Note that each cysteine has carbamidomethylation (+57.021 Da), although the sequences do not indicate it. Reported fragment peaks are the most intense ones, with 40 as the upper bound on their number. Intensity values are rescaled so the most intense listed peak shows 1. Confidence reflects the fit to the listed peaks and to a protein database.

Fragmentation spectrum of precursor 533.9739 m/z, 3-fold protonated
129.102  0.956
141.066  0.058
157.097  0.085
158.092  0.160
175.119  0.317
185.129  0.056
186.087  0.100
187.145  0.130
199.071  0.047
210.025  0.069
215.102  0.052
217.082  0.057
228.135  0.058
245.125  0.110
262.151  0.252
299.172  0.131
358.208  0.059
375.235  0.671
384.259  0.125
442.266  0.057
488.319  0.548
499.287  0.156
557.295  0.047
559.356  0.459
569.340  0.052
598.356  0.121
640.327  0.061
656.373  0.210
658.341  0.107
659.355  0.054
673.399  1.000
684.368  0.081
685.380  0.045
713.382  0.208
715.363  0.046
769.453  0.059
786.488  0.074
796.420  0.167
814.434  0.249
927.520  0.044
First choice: GVKVDVDTLNALLSR
Conf.: almost certain
Mods: none; Calculated mass: 1598.8992 Da; Mass error: +0.4 ppm; Bonds covered: 12 of 14; Protein: Uncharacterized protein (LtaPh_1504100, A0A640KC04); Measured neutral mass: 1598.900 Da
Peak assignments:
175.119,y1
262.151,y2
375.235,y3
488.319,y4
559.356,y5
673.399,y6
786.488,y7
157.097,b2
384.259,b4
499.287,b5
598.356,b6
713.382,b7
814.434,b8
927.520,b9
158.092,y1-NH3
245.125,y2-NH3
358.208,y3-NH3
656.373,y6-NH3
769.453,y7-NH3
796.420,b8-H2O
129.102,a2
185.129,int AL
186.087,int NA
199.071,int DT-H2O
215.102,int VD
217.082,int DT
228.135,int LN
299.172,int LNA
442.266,int VKVD

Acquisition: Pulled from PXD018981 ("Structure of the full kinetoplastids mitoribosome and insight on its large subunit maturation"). The study's record names Leishmania tarentolae and Trypanosoma cruzi cruzi. The digest was prepared with trypsin. The instrument was Q Exactive.